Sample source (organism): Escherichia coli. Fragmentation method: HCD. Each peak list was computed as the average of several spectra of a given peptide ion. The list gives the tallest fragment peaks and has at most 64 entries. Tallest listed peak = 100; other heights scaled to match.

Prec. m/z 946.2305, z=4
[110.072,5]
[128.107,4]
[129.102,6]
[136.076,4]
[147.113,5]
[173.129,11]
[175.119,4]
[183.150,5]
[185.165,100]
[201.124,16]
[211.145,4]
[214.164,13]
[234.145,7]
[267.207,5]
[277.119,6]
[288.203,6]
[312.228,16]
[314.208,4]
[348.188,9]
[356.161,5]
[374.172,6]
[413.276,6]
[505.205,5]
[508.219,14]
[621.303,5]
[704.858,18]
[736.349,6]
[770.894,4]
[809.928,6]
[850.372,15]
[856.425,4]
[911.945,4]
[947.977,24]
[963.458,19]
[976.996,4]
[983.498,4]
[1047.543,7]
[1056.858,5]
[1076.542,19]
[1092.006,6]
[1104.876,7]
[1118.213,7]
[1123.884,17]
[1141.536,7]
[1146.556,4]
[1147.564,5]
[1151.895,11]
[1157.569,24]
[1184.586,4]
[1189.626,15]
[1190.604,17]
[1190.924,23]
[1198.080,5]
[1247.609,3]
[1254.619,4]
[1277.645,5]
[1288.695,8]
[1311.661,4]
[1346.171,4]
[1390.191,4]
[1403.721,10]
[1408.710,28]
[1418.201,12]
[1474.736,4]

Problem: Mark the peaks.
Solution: a2 = 185.165 | y32^3 = 1157.569 | y9 = 1076.542 | y8 = 963.458 | y31^3 = 1123.884 | int. VT = 201.124 | b3 = 312.228 | y10 = 1189.626 | y7 = 850.372 | y4 = 508.219 | y25^2 = 1418.201 | int. VT-CO = 173.129 | y12 = 1403.721 | y3 = 348.188 | y11 = 1288.695 | y2 = 234.145 | y30^3 = 1104.876 | b4 = 413.276 | y1-H2O = 129.102 | b15-H2O^2 = 736.349 | imm H = 110.072 | y22^2 = 1277.645 | y5 = 621.303 | y28^3 = 1056.858 | y1 = 147.113 | int. LVT = 314.208 | y26^3 = 983.498 | y26^2 = 1474.736 | y17^2 = 976.996 | b14-H2O = 1311.661 | imm Y = 136.076 | y23^2 = 1346.171 | y13^2 = 770.894 | y15^2 = 856.425 | y16-NH3^2 = 911.945 | b24^2 = 1247.609

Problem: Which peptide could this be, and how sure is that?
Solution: VLVTGGSGYIGSHTC(+57.02)VQLLQNGHDVIILDNLC(+57.02)NSK - near certain